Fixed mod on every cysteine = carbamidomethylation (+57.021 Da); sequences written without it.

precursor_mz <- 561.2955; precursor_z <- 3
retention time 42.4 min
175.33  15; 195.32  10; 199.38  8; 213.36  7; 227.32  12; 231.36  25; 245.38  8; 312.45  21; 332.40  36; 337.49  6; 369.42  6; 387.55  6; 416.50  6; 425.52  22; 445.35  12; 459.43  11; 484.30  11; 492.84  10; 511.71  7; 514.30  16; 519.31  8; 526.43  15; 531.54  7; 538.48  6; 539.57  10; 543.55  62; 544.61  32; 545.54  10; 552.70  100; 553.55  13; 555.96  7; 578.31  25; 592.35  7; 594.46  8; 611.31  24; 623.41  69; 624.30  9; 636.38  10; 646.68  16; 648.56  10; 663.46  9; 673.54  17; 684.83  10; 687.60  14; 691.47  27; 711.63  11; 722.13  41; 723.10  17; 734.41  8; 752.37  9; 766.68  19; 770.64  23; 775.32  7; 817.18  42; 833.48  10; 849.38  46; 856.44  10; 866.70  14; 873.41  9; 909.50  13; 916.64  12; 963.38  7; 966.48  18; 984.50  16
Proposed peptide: AAPPPKATVPEPGYMR, 99%
Modified residues: none
Mass error: -0.6 ppm
Share of listed intensity explained: 29%
Bond coverage: 8 of 15
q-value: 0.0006
Protein: Synaptopodin (SYNPO, A0A6J0UP34)
Location: 849-864
Taxon: Pogona vitticeps
Observed mass: 1680.865 Da
Explained peaks: y1 at 175.33 | y5++ at 312.45 | b4 at 337.49 | y7++ at 425.52 | y14+++ at 514.30 | y4 at 526.43 | y5 at 623.41 | y5 M+1 at 624.30 | y12++ at 673.54 | y13++ at 722.13 | b8 or y6-H2O at 734.41 | y6 at 752.37 | y14++ at 770.64 | b9 at 833.48 | y7 at 849.38

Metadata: The sample is from Pogona vitticeps. The digesting enzyme was trypsin. The data come from Orbitrap Fusion Lumos. Expect fragment mass errors of up to 0.5 m/z.